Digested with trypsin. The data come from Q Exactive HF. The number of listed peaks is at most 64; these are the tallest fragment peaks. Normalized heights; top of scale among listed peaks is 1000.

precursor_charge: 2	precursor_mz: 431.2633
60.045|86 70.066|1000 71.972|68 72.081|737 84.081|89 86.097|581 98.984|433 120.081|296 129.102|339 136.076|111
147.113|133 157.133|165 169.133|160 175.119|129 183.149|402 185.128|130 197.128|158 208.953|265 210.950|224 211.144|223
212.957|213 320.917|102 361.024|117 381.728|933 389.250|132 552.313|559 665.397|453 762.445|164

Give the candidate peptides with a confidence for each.
* VPLYTLR, probability 99%

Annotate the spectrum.
175.119 y1; 389.250 y3; 552.313 y4; 665.397 y5; 762.445 y6; 381.728 y6^2+; 197.128 b2; 169.133 a2; 183.149 int PL-CO; 211.144 int PL; 70.066 imm P; 72.081 imm V; 86.097 imm L/I; 136.076 imm Y

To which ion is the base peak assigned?
The peak at m/z 70.066 comes from imm P, that is, the immonium ion of proline.

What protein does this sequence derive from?
U8 snoRNA-decapping enzyme (NUDT16, A1A4Q9), residues 143 to 149.

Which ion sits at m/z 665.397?
m/z 665.397 represents y5, namely the last 5 residues (LYTLR), charge 1+.